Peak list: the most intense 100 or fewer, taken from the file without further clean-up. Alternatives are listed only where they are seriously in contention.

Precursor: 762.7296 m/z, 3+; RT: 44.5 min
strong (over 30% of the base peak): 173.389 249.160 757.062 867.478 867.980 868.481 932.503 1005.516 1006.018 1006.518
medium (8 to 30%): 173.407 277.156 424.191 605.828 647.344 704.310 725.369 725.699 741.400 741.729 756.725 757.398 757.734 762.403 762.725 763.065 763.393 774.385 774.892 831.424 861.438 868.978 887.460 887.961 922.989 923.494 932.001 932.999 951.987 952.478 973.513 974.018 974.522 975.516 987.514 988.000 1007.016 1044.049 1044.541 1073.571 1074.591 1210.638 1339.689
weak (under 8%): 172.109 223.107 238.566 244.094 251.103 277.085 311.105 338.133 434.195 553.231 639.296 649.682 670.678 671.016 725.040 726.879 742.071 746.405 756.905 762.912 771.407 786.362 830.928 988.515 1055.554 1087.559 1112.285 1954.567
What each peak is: 647.34: y5; 746.41: y6; 861.44: y7; 974.52: y8; 1073.57: y9; 1210.64: y10; 605.83: y10(2+); 1339.69: y11; 726.88: y12(2+); 867.48: y15(2+); 932.00: y16(2+); 1005.52: y17(2+); 670.68: y17(3+); 725.04: y18(3+); 277.16: b2; 424.19: b3; 553.23: b4; 922.99: y16-18(2+); 923.49: y16-17(2+); 973.51: y17-64(2+); 932.50: b16-18(2+); 249.16: a2; 741.40: p-64(3+); 756.73: p-18(3+); 757.06: p-17(3+); 762.73: p(3+); 277.09: internal M(ox)E; 311.11: internal YM(ox); 671.02: y17(3+) isotope; 741.73: p-64(3+) isotope; 757.40: p-17(3+) isotope; 757.73: p-17(3+) 2nd isotope; 763.07: p(3+) isotope; 763.39: p(3+) 2nd isotope; 867.98: y15(2+) isotope; 868.48: y15(2+) 2nd isotope; 868.98: y15(2+) 3rd isotope; 933.00: b16-18(2+) isotope; 974.02: y17-64(2+) isotope; 1006.02: y17(2+) isotope; 1006.52: y17(2+) 2nd isotope; 1007.02: y17(2+) 3rd isotope
Candidate: LYM(ox)EPLALEHVLDVIETER (0.99)
Chemical formula: C102H164N24O33S
Monoisotopic mass: 2285.1613 Da
Precursor mass error: +2.5 ppm
Share of listed intensity explained: 71%
Cleavages seen: 12 of 18
Protein's organism: Ferrimicrobium acidiphilum
Neutral mass: 2285.167 Da
Stretches of unproven order: P5-A7, I15-R19

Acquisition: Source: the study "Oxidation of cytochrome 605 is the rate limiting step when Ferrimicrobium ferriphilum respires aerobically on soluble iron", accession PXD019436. The specimen is from Ferrimicrobium acidiphilum DSM 19497. Recorded for this sample: run type: fraction series; strain: DSM 19497; material: cells; fraction: basic reverse phase fraction 11. Enzyme: trypsin. Peptides were fragmented with HCD and the spectra were recorded on Orbitrap Fusion.